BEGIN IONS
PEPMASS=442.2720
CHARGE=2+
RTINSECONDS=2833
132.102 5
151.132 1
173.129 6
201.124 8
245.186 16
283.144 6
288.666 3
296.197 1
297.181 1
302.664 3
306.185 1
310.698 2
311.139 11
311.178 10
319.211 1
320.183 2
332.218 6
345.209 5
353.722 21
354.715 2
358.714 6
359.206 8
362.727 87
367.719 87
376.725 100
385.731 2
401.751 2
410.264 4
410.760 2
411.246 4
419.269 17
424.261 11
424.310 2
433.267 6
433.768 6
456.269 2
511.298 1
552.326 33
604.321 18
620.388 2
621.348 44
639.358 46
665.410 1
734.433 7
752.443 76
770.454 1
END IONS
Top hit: GPRGALSLL
Est. probability: 65%
Not ruled out: GRLPGASLL, probability 25%; LPRGQSLL, probability 5%
Precursor neutral mass: 882.529 Da
Explained peaks (first sequence):
y1: 132.10
int LS-CO: 173.13
int LS: 201.12
y2: 245.19
b7(2+): 320.18
y3: 332.22
b8-H2O(2+): 367.72
b8(2+): 376.73
prec-H2O(2+): 433.27
prec-H2O(2+) M+1: 433.77
b6: 552.33
b7-H2O: 621.35
b7: 639.36
b8-H2O: 734.43
b8: 752.44

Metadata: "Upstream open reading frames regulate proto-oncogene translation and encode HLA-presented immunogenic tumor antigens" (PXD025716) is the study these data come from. Sample species: Homo sapiens. Sample conditions: material: CD34-enriched hematopoietic progenitor cells from mobilized blood; clinical group: benign (no hematological malignancy); extract: HLA class I peptides (W6/32 immunoaffinity); method: nano-LC-MS/MS, Orbitrap Fusion Lumos, CID, positive. Protease digestion: not performed. The spectra were recorded with CID fragmentation.